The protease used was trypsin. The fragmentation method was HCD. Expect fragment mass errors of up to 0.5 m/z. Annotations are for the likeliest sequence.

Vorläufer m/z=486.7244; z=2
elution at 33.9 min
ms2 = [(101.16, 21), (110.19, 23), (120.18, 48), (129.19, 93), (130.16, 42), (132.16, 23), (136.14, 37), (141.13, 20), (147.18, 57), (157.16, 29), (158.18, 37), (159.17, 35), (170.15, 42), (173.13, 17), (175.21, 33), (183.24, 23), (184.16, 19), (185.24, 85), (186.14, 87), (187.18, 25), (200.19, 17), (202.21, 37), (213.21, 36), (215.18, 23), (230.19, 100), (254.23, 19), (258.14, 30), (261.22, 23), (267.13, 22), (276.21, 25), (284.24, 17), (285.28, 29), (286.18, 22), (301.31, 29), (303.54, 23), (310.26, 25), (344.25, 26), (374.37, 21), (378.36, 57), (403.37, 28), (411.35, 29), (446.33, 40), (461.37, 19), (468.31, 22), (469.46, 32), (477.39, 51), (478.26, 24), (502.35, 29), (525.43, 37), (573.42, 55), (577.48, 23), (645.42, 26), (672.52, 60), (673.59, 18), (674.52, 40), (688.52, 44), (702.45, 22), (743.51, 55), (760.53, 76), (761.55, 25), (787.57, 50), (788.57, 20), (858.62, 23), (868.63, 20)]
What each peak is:
  230.19 b2
  129.19 y1-H2O
  672.52 y5
  147.18 y1
  743.51 y6
  120.18 F immonium
  525.43 y4
  202.21 a2
  136.14 Y immonium
  213.21 b2-NH3
  411.35 y3
  301.31 b3
  645.42 b6-H2O
  310.26 y2
  858.62 y7
  673.59 y5 M+1
  284.24 b3-NH3
Plausible peptides:
1) NDAFNTYK: very high
Modifications: none | Formula: C43H61N11O15 | Theoretical neutral mass: 971.4349 Da | Precursor error: -0.6 ppm | Share of listed intensity explained: 32% | Backbone bonds with an ion: 7 of 7 | From protein: Thioredoxin-like fold domain-containing protein (DR_0753, Q9RWB6) | Species: Deinococcus radiodurans | Neutral mass: 971.434 Da | Stretches of unproven order: none